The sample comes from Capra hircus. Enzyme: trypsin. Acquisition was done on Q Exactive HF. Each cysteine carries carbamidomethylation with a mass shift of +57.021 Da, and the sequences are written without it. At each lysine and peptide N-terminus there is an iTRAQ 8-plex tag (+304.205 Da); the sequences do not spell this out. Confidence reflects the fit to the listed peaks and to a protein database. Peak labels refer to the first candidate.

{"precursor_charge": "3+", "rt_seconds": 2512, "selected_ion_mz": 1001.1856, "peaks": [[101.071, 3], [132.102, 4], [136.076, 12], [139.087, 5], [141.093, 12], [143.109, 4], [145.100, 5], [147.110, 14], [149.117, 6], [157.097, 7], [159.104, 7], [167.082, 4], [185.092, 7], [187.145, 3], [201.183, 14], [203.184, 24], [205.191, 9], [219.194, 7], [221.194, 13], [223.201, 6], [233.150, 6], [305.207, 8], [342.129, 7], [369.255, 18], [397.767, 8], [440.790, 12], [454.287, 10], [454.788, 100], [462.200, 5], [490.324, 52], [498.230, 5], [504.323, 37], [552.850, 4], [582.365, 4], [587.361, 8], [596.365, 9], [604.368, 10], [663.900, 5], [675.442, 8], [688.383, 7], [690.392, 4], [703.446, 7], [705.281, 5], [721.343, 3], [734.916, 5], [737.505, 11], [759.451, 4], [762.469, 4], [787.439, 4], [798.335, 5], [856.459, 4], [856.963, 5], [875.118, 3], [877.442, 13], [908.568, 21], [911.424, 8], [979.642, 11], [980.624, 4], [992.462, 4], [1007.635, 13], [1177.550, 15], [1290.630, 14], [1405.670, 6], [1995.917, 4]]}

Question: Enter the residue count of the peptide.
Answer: Length: 21 residues.

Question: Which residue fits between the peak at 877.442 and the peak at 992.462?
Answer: They sit 115.020 apart, and that matches aspartate (D) (residue mass 115.027).

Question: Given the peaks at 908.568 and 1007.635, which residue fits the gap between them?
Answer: They sit 99.067 apart, and that matches valine (V) (residue mass 99.068).

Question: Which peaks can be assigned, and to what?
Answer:
y1 +I	132.102
y2 +T	233.150
y6	721.343
y7 +R	877.442
y8 +D	992.462
y10 +GQ	1177.550
y11 +L	1290.630
y12 +D	1405.670
b1 +K	737.505
b1++	369.255
b2++ +G	397.767
b3 +N	908.568
b3++	454.788
b4 +V	1007.635
b4++	504.323
b5++ +P	552.850
b6++ +S	596.365
b8++ +YN	734.916
b10++ +QD	856.459
b6-H2O++	587.361
a4	979.642
internal PS-CO	157.097
internal PS-H2O	167.082
internal PS	185.092
internal PED	342.129
internal DRPE	498.230
internal PSYNQD	705.281
imm Q	101.071
imm Y	136.076
b10++ iso1	856.963

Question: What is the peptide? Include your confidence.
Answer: KGNVPSYNQDLGQDRPEDFTI (0.99)

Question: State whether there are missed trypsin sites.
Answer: 1, C-terminal to K1.